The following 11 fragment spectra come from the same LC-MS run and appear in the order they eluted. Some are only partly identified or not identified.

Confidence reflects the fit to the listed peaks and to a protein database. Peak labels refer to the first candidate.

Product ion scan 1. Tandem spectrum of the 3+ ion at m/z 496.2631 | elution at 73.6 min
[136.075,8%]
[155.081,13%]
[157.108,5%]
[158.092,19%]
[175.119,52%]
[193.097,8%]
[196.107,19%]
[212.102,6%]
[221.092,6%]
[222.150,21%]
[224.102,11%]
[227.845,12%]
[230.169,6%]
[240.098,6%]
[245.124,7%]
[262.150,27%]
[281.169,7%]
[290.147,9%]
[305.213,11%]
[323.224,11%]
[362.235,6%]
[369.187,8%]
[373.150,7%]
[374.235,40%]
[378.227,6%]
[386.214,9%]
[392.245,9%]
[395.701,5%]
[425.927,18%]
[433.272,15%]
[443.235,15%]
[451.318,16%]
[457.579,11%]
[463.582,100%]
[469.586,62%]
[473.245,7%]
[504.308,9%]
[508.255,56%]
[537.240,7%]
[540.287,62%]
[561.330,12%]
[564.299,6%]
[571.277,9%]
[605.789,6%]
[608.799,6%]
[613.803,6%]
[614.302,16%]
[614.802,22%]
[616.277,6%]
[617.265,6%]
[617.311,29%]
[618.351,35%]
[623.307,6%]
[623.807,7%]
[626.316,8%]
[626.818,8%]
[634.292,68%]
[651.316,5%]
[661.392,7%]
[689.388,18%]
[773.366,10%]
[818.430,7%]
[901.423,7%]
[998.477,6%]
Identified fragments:
175.119: y1
386.214: y4
443.235: y5
540.287: y6
362.235: b1
433.272: b2
504.308: b3
561.330: b4
618.351: b5
689.388: b6
818.430: b7
157.108: y1-H2O
158.092: y1-NH3
369.187: y4-NH3
651.316: y7-NH3
661.392: a6
212.102: int. GPG
305.213: cleaved tag
Top hit: (tmtpro)-GAAGGAEQPGPGGR with an M+1 precursor
ID confidence: firm
Elemental formula: C55[13C]7H101N19[15N]2O21 | Bonds covered: 11 of 13 | Species: Homo sapiens | Order not shown by the fragments: P11-G13

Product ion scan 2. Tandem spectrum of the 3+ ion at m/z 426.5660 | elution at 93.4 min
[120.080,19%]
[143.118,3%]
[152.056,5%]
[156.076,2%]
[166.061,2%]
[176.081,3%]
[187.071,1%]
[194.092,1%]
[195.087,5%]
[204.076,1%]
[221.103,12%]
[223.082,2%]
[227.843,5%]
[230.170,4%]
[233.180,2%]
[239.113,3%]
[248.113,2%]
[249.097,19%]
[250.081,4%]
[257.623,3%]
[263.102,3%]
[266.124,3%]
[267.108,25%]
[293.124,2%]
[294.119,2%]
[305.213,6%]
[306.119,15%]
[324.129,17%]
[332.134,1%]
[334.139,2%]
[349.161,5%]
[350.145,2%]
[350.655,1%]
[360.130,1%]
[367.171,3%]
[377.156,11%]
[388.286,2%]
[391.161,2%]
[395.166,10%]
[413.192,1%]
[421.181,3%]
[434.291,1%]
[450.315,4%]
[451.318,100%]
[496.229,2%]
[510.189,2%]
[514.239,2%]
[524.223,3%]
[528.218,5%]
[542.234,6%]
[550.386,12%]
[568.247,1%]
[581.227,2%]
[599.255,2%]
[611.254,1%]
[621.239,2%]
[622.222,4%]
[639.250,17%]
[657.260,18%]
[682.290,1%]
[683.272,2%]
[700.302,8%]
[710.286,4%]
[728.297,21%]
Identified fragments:
451.318: y1
550.386: y2
267.108: b2
324.129: b3
395.166: b4
542.234: b5
657.260: b6
728.297: b7
434.291: y1-NH3
249.097: b2-H2O
306.119: b3-H2O
377.156: b4-H2O
524.223: b5-H2O
639.250: b6-H2O
710.286: b7-H2O
239.113: a2
367.171: a4
514.239: a5
700.302: a7
187.071: int. DA
195.087: int. HG
263.102: int. FD
266.124: int. HGA
334.139: int. AFD
391.161: int. GAFD
413.192: int. HGAF
120.080: Imm-F
305.213: cleaved tag
Top hit: EHGAFDAVK(tmtpro)
ID confidence: firm
Elemental formula: C51[13C]7H89N13[15N]2O17 | Bonds covered: 7 of 8 | Species: Homo sapiens | Order not shown by the fragments: E1-H2

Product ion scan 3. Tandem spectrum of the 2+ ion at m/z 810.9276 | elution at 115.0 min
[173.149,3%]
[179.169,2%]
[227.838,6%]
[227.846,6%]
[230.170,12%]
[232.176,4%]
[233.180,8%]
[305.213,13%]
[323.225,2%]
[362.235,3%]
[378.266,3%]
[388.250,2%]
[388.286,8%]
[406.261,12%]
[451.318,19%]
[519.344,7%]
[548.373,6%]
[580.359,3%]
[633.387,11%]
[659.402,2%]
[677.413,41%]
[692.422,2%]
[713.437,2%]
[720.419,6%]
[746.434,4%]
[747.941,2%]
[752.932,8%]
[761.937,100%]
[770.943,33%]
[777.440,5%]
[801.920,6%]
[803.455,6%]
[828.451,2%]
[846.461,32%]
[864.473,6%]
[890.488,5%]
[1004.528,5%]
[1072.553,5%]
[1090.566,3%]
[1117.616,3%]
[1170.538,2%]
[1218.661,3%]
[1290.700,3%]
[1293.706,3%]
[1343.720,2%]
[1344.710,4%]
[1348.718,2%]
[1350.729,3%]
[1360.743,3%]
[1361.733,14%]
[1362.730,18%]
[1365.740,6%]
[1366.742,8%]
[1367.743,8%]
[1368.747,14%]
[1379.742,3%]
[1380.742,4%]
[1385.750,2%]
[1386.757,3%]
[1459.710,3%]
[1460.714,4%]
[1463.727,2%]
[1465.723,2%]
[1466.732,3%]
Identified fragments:
451.318: y1
580.359: y2
677.413: y3
406.261: b1
519.344: b2
633.387: b3
720.419: b4
777.440: b5
1170.538: b8
659.402: y3-H2O
746.434: y4-H3PO4
803.455: y5-H3PO4
890.488: y6-H3PO4
1004.528: y7-H3PO4
1117.616: y8-H3PO4
846.461: b6-H3PO4
1072.553: b8-H3PO4
378.266: a1
692.422: a4
761.937: precursor-H3PO4²⁺
801.920: precursor-H2O²⁺
305.213: cleaved tag
Top hit: (tmtpro)-TLNSGS(ph)PEK(tmtpro)
ID confidence: firm
Elemental formula: C54[13C]14H116N13[15N]4O25P | Bonds covered: 8 of 8 | Species: Homo sapiens | Order not shown by the fragments: none

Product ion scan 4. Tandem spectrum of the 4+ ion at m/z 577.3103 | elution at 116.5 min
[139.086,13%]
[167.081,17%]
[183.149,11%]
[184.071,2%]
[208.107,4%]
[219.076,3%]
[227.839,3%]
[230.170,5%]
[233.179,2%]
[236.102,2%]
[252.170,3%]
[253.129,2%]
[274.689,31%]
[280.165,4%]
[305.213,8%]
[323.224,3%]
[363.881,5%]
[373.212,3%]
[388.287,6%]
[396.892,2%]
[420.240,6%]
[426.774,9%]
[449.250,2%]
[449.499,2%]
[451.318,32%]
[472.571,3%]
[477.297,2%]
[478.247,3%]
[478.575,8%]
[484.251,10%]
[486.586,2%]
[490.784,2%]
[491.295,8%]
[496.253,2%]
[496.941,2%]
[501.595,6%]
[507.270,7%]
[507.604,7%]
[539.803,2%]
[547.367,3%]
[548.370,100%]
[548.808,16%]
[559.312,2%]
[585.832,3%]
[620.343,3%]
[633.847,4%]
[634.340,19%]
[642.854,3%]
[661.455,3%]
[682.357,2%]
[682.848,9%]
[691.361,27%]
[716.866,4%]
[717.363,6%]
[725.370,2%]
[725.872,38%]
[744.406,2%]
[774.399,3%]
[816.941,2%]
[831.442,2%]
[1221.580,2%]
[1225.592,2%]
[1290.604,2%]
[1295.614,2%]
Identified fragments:
451.318: y1
548.370: y2
274.689: y2²⁺
661.455: y3
420.240: b1
426.774: b2²⁺
491.295: b3²⁺
548.808: b4²⁺
634.340: b6²⁺
691.361: b7²⁺
539.803: b4-H2O²⁺
682.357: b7-H2O²⁺
682.848: b7-NH3²⁺
725.872: b8-H3PO4²⁺
774.399: b9-H3PO4²⁺
305.213: cleaved tag
Top hit: (tmtpro)-DK(tmtpro)EN(deam)GNNS(ph)PLPK(tmtpro)
ID confidence: good
Elemental formula: C78[13C]21H164N19[15N]6O34P | Bonds covered: 9 of 11 | Species: Homo sapiens | Order not shown by the fragments: G5-N6, S8-P9

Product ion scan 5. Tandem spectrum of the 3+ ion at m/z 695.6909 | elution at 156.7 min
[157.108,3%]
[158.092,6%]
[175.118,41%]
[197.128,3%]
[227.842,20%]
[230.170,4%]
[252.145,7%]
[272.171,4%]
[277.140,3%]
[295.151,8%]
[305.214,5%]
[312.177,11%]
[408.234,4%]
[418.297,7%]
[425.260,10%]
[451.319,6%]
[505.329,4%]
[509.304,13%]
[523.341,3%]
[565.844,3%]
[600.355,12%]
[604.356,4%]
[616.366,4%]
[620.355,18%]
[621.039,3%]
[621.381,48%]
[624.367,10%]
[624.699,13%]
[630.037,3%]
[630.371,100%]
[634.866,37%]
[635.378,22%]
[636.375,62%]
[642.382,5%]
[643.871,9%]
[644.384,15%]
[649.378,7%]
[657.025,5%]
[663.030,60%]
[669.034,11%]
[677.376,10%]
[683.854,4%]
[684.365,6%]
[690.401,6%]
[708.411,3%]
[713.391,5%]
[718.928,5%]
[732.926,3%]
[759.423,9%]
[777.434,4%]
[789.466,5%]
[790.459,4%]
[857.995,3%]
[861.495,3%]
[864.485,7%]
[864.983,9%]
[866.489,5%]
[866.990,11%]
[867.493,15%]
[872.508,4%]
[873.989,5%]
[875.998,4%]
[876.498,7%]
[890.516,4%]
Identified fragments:
175.118: y1
312.177: y2
425.260: y3
621.381: y5
418.297: b1
505.329: b2
620.355: b3
677.376: b4
790.459: b5
861.495: b6
509.304: b7²⁺
565.844: b8²⁺
157.108: y1-H2O
158.092: y1-NH3
295.151: y2-NH3
408.234: y3-NH3
604.356: y5-NH3
690.401: y6-H3PO4
684.365: y12-H3PO4²⁺
600.355: b9-H3PO4²⁺
683.854: b10-H3PO4²⁺
649.378: a4
663.030: precursor-H3PO4³⁺
305.214: cleaved tag
Top hit: (tmtpro)-LSN(deam)GLARLS(ph)S(ph)PVLHR
ID confidence: good
Elemental formula: C78[13C]7H148N24[15N]2O30P2 | Bonds covered: 12 of 14 | Species: Homo sapiens | Order not shown by the fragments: P11-V12

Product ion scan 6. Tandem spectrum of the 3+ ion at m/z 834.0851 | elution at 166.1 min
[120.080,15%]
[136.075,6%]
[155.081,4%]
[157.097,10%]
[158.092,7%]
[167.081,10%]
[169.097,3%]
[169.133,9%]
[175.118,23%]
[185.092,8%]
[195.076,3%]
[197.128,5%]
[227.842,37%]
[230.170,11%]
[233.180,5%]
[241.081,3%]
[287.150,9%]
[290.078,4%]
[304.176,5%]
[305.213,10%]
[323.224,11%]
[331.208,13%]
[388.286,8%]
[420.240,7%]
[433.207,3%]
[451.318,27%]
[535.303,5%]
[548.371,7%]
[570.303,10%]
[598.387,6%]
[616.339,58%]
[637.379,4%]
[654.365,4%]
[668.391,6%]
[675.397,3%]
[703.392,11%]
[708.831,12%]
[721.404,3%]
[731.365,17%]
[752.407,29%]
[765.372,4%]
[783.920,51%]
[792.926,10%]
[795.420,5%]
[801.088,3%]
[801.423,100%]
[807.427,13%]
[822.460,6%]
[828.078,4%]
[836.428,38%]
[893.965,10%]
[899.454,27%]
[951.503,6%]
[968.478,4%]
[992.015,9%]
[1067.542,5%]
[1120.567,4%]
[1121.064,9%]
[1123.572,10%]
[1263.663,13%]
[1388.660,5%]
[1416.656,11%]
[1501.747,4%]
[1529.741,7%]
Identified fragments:
175.118: y1
331.208: y3
616.339: y6
731.365: y7
899.454: y9
420.240: b1
721.404: b4
836.428: b5
570.303: b7²⁺
158.092: y1-NH3
968.478: y10-H3PO4
1067.542: y11-H3PO4
1263.663: y13-H3PO4
783.920: y15-H3PO4²⁺
992.015: y19-H3PO4²⁺
703.392: b4-H2O
752.407: b11-H3PO4²⁺
893.965: b14-H3PO4²⁺
801.423: precursor-H3PO4³⁺
828.078: precursor-H2O³⁺
157.097: int. GV
169.097: int. PA
169.133: int. PV-CO
197.128: int. PV
304.176: int. FR
120.080: Imm-F
305.213: cleaved tag
Top hit: (tmtpro)-DTSLDFRPVVS(ph)PAN(deam)GVEGVR
ID confidence: fair

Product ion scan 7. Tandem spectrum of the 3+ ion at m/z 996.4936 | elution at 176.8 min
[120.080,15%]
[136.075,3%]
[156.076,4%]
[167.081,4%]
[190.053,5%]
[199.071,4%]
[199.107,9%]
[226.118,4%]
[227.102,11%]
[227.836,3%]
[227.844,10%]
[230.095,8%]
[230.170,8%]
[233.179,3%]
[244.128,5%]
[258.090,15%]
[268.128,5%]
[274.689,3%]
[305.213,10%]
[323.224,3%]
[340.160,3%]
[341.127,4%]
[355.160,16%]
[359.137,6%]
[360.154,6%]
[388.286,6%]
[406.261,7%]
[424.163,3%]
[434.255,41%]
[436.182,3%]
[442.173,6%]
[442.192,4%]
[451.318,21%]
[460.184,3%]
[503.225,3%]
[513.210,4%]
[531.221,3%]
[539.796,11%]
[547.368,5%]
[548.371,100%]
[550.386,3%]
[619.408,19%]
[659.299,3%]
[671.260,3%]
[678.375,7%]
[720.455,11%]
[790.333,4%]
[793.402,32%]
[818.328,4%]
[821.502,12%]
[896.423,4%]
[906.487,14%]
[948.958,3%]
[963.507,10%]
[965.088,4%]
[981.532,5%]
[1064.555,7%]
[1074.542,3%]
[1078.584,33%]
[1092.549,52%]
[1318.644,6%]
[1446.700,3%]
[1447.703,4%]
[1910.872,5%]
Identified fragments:
451.318: y1
548.371: y2
274.689: y2²⁺
619.408: y3
720.455: y4
821.502: y5
981.532: y6
1078.584: y7
539.796: y7²⁺
434.255: b1
678.375: b3
793.402: b4
906.487: b5
963.507: b6
1092.549: b7
1318.644: b9
1446.700: b10
1074.542: b7-H2O
406.261: a1
1064.555: a7
199.107: int. EP-CO
227.102: int. EP
230.095: int. PC(cam)-CO
258.090: int. PC(cam)
341.127: int. PC(cam)T-H2O
355.160: int. PEQ
359.137: int. PC(cam)T
360.154: int. PFD
442.192: int. PEQS
460.184: int. PC(cam)TT
531.221: int. PC(cam)TTA
659.299: int. PFDLGE
120.080: Imm-F
305.213: cleaved tag
1447.703: b10 13C
Top hit: (tmtpro)-EPFDLGEPEQSN(deam)GGFPC(cam)TTAPK(tmtpro)
ID confidence: fair
Not ruled out: (tmtpro)-EPFDLGEPEQSNGGFPC(cam)TTAPK(tmtpro) with an M+1 precursor (speculative)
Deamidation and a 13C precursor both add about 1 Da.
Species: Homo sapiens

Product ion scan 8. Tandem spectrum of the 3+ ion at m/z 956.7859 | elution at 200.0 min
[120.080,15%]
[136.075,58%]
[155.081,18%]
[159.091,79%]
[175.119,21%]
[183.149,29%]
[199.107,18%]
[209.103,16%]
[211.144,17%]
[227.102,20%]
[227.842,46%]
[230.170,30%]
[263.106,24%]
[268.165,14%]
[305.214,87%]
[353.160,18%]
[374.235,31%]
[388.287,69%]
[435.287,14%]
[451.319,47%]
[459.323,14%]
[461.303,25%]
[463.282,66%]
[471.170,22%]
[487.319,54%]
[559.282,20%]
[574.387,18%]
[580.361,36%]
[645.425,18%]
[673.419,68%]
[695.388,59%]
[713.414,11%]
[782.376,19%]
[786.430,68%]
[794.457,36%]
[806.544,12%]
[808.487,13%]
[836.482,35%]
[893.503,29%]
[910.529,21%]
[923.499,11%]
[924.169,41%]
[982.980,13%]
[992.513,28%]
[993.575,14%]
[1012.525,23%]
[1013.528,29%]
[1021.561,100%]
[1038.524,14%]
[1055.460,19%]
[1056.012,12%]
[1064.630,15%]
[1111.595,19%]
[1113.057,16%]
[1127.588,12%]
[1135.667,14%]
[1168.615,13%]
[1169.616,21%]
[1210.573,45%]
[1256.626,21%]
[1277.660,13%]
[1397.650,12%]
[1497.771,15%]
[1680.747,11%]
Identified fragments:
451.319: y1
580.361: y2
695.388: y3
794.457: y4
923.499: y5
1038.524: y6
1210.573: y8
463.282: b2
673.419: b4
836.482: b5
893.503: b6
1021.561: b7
435.287: a2
645.425: a4
808.487: a5
559.282: int. PLYGQ
136.075: Imm-Y
159.091: Imm-W
305.214: cleaved tag
Top hit: (tmtpro)-GTPLYGQPS(ph)WWGDDEVDEK(tmtpro) with an M+1 precursor
ID confidence: firm
Elemental formula: C114[13C]14H186N25[15N]4O43P | Bonds covered: 12 of 18 | Species: Homo sapiens | Order not shown by the fragments: G1-T2, P3-L4, P8-W11, G12-D13

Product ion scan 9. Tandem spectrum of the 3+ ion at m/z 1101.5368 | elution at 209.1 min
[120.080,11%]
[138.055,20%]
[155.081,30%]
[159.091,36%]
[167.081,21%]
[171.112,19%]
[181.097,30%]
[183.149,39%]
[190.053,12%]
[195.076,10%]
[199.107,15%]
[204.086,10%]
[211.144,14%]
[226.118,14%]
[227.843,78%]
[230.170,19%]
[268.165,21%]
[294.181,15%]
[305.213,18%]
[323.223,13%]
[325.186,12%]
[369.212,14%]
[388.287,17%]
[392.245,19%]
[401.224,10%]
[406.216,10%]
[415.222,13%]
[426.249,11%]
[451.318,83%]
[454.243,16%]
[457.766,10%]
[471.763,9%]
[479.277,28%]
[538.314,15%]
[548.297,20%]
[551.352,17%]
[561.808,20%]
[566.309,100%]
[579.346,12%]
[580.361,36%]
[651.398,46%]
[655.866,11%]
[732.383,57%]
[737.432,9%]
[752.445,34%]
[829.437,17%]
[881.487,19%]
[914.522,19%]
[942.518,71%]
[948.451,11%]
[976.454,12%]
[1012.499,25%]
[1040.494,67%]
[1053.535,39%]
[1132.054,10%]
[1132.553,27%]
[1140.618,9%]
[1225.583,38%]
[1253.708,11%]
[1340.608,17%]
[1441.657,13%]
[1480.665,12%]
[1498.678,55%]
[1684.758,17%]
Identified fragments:
451.318: y1
580.361: y2
651.398: y3
752.445: y4
881.487: y5
1053.535: y7
1225.583: y9
1340.608: y10
1441.657: y11
1498.678: y12
1684.758: y13
976.454: y16²⁺
1132.054: y19²⁺
392.245: b1
479.277: b2
566.309: b3
1040.494: b7
1480.665: y12-H2O
548.297: b3-H2O
732.383: b5-H3PO4
829.437: b6-H3PO4
942.518: b7-H3PO4
1140.618: b9-H3PO4
1253.708: b10-H3PO4
538.314: a3
1012.499: a7
155.081: int. GP
171.112: int. LG
181.097: int. PT-H2O
183.149: int. PL-CO
199.107: int. PT
211.144: int. PL
268.165: int. LGP
369.212: int. PTLG
454.243: int. GPLW
579.346: int. PLPTLG
159.091: Imm-W
305.213: cleaved tag
1132.553: y19²⁺ 13C
Top hit: (tmtpro)-SSSPS(ph)PLPTLGPLWGTN(deam)GDGDETAEK(tmtpro)
ID confidence: good
Elemental formula: C128[13C]14H223N30[15N]4O53P | Bonds covered: 16 of 25 | Species: Homo sapiens | Order not shown by the fragments: P4-L7, P8-L10, G11-L13, G18-D19, G20-D21

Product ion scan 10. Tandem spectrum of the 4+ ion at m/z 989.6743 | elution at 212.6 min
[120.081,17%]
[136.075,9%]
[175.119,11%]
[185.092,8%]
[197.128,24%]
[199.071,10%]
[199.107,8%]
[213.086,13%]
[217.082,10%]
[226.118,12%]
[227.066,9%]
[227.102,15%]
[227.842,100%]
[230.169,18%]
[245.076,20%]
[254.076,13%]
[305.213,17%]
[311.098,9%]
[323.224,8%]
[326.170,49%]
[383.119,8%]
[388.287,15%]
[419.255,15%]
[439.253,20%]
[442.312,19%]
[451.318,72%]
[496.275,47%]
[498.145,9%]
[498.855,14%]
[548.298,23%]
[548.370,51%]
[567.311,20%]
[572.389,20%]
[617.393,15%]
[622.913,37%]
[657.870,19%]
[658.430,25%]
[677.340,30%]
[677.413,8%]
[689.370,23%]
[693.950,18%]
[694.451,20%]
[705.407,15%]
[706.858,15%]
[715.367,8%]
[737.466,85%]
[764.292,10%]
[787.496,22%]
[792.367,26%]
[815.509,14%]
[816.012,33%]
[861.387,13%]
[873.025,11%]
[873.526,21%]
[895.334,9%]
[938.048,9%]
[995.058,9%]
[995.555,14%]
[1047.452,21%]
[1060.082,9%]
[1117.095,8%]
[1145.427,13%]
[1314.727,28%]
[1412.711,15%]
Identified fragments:
451.318: y1
442.312: y2²⁺
498.855: y3²⁺
572.389: y4²⁺
622.913: y5²⁺
658.430: y6²⁺
693.950: y7²⁺
737.466: y8²⁺
815.509: y10²⁺
873.025: y11²⁺
995.058: y13²⁺
1117.095: y15²⁺
419.255: b1
548.298: b2
677.340: b3
792.367: b4
1145.427: b7
861.387: b5-H3PO4
1047.452: b7-H3PO4
120.081: Imm-F
305.213: cleaved tag
694.451: y7²⁺ 13C
873.526: y11²⁺ 13C
995.555: y13²⁺ 13C
Top hit: (tmtpro)-NEEDS(ph)EGS(ph)S(ph)DEDEDEDGVSAATFLK(tmtpro)K(tmtpro)
ID confidence: firm
Elemental formula: C136[13C]21H249N32[15N]6O73P3 | Bonds covered: 17 of 25 | Order not shown by the fragments: S5-G7, S8-E11, D12-E13, D14-E15, G17-V18

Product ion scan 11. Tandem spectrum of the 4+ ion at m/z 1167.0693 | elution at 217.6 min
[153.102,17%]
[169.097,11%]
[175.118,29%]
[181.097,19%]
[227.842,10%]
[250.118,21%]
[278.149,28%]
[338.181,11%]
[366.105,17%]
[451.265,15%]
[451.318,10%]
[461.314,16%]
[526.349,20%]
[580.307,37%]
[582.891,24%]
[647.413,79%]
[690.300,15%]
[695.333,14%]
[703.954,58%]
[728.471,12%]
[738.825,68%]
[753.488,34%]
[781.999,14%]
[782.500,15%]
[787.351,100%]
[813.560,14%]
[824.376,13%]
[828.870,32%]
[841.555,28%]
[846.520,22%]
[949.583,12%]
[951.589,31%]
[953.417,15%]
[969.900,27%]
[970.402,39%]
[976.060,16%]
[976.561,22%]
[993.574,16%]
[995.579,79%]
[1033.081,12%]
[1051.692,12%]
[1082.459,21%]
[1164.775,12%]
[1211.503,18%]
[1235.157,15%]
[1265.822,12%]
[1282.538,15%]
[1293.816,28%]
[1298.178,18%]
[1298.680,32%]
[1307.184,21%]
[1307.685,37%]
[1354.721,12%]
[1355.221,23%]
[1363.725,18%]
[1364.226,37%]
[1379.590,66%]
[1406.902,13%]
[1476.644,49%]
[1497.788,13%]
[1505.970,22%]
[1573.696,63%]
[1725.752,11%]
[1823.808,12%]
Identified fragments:
175.118: y1
338.181: y2
451.265: y3
580.307: y4
695.333: y5
824.376: y6
953.417: y7
1082.459: y8
1211.503: y9
1282.538: y10
1379.590: y11
690.300: y11²⁺
1476.644: y12
738.825: y12²⁺
1573.696: y13
787.351: y13²⁺
969.900: y16²⁺
461.314: b1
728.471: b4
841.555: b5
1051.692: b7
526.349: b7²⁺
1164.775: b8
582.891: b8²⁺
1293.816: b9
647.413: b9²⁺
1406.902: b10
703.954: b10²⁺
1505.970: b11
753.488: b11²⁺
781.999: b12²⁺
846.520: b13²⁺
976.060: b16²⁺
1033.081: b17²⁺
1235.157: b21²⁺
1307.184: b23²⁺
1363.725: b24²⁺
828.870: y14-H2O²⁺
1298.178: b23-H2O²⁺
1298.680: b23-NH3²⁺
1354.721: b24-H2O²⁺
1355.221: b24-NH3²⁺
813.560: a5
1265.822: a9
169.097: int. PA
366.105: int. PS(ph)T
782.500: b12²⁺ 13C
970.402: y16²⁺ 13C
976.561: b16²⁺ 13C
1307.685: b23²⁺ 13C
1364.226: b24²⁺ 13C
Top hit: (tmtpro)-RPAVLPLLELVGESGN(deam)NTSTDGSLPS(ph)TPPPAEEEEDELYR with an M+1 precursor
ID confidence: fair
Not ruled out: (tmtpro)-RPAVLPLLELVGESGNN(deam)TSTDGSLPS(ph)TPPPAEEEEDELYR with an M+1 precursor (speculative)
Species: Homo sapiens

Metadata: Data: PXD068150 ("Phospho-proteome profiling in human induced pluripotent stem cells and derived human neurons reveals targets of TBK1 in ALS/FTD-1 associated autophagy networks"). The analysed material came from Homo sapiens. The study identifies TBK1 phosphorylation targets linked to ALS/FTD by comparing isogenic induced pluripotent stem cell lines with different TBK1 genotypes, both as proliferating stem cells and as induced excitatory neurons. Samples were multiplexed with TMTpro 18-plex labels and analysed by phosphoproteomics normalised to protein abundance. Recorded for this sample: method: TMTpro 18-plex, Orbitrap HCD MS2. Enzyme: trypsin. Spectra were acquired by HCD fragmentation.